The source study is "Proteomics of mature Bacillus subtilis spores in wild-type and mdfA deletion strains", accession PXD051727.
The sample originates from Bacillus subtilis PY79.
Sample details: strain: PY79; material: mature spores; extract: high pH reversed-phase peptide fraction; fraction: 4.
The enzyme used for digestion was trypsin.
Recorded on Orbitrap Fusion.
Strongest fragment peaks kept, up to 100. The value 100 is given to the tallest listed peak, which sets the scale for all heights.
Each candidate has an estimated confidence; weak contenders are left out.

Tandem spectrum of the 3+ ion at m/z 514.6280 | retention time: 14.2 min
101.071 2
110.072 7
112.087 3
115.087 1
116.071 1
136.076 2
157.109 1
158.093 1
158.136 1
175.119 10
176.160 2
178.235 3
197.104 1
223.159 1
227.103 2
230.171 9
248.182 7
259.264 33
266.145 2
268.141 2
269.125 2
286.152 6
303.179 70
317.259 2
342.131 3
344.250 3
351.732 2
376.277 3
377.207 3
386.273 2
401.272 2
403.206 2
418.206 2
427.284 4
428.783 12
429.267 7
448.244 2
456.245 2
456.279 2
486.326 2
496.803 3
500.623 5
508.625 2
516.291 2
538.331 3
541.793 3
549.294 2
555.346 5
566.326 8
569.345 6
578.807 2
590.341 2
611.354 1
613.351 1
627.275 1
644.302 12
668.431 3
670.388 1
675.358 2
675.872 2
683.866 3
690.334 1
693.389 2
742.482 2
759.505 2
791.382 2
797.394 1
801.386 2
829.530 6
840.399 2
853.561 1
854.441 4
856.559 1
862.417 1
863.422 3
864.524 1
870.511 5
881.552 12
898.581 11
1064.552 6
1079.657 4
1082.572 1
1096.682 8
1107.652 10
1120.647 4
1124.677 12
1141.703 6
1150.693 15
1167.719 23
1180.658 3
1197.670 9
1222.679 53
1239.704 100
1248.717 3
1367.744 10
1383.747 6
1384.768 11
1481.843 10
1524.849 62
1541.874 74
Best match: [TMT6plex]-RSVIGRPEDQR
Conf.: confident
Other candidates: none in contention
Mods: a TMT 6/10/11-plex tag on the N-terminus
Error: -1.0 ppm
Share of listed intensity explained: 54%
Backbone bonds with an ion: 6 of 10
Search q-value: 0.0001
Protein: Large ribosomal subunit protein uL30 (rpmD, P19947)
Species: Bacillus subtilis
Residues the ladder does not order: S2-G5, P7-E8
Marked peaks:
m/z 101.071: immonium Q
m/z 112.087: immonium R-NH3
m/z 157.109: y1-H2O
m/z 158.093: y1-NH3
m/z 175.119: y1
m/z 227.103: internal PE
m/z 230.171: tag ion
m/z 286.152: y2-NH3
m/z 303.179: y2
m/z 342.131: internal PED
m/z 386.273: b1
m/z 418.206: y3
m/z 456.279: b2-NH3
m/z 508.625: precursor-H2O+++
m/z 555.346: b3-NH3
m/z 578.807: y10++
m/z 611.354: b9-H2O++
m/z 627.275: y5-NH3
m/z 644.302: y5
m/z 668.431: b4-NH3
m/z 675.872: b10-NH3++
m/z 742.482: b5
m/z 840.399: y7-NH3
m/z 881.552: b6-NH3
m/z 898.581: b6
m/z 1096.682: a8
m/z 1107.652: b8-NH3
m/z 1124.677: b8
m/z 1222.679: b9-NH3
m/z 1239.704: b9
m/z 1541.874: precursor